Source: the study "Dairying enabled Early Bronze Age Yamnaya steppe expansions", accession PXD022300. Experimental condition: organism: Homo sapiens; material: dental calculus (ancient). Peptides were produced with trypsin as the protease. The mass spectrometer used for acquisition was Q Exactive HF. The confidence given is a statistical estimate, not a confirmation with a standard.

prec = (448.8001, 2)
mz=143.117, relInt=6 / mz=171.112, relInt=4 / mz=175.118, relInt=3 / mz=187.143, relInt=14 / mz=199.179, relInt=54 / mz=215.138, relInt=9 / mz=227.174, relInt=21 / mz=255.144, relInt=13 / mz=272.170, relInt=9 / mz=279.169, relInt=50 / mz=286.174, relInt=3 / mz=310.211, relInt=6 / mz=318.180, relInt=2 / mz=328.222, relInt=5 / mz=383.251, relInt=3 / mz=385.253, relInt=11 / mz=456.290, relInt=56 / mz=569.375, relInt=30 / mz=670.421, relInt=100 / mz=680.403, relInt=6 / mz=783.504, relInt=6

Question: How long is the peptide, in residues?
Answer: It contains 8 residues.

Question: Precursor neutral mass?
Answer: From (m/z − 1.00728) × 2 we get 895.586 Da.

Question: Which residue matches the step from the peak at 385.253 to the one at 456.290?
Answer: They sit 71.037 apart, and that matches alanine (A) (residue mass 71.037).

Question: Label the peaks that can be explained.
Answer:
- 175.12: y1 +R
- 272.17: y2 +P
- 385.25: y3 +L
- 456.29: y4 +A
- 569.38: y5 +L
- 670.42: y6 +T
- 783.50: y7 +L
- 227.17: b2 +LL
- 328.22: b3 +T
- 255.14: y2-NH3
- 383.25: y7-H2O++
- 310.21: b3-H2O
- 199.18: a2
- 187.14: int(LT-CO)
- 215.14: int(LT)
- 286.17: int(TLA)

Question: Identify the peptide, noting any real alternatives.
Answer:
* LLTLALPR (very strong, 99%)

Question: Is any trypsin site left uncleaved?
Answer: None present.